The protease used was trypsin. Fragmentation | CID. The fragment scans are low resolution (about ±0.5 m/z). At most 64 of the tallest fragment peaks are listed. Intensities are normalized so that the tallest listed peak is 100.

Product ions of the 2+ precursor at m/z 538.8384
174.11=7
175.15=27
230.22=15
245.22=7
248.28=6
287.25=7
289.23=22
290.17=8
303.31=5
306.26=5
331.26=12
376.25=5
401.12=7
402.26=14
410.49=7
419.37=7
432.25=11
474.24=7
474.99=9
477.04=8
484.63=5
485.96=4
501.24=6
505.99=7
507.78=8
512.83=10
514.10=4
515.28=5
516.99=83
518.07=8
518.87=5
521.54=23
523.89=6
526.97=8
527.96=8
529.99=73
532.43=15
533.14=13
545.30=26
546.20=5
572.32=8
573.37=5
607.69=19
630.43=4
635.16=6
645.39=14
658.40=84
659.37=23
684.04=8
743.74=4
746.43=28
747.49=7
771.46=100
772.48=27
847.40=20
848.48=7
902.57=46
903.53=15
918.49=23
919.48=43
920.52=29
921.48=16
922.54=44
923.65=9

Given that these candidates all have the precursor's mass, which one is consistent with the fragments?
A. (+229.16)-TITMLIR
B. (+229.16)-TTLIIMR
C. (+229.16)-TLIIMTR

B, i.e. (+229.16)-TTLIIMR.

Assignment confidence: 0.99
Fragment ions: b5 (771.46), b4 (658.40), precursor-H2O++ (529.99), b6 (902.57), y6 (746.43), b5 isotope (772.48), y1 (175.15), b3 (545.30), b4 isotope (659.37), y4 (532.43), b6 isotope (903.53), y3-NH3 (402.26), y5 (645.39), b1 (331.26), b2 (432.25), y6 isotope (747.49), y3-H2O (401.12), y2 (306.26), b3 isotope (546.20), y4-NH3 (515.28), a1 (303.31), a4 (630.43)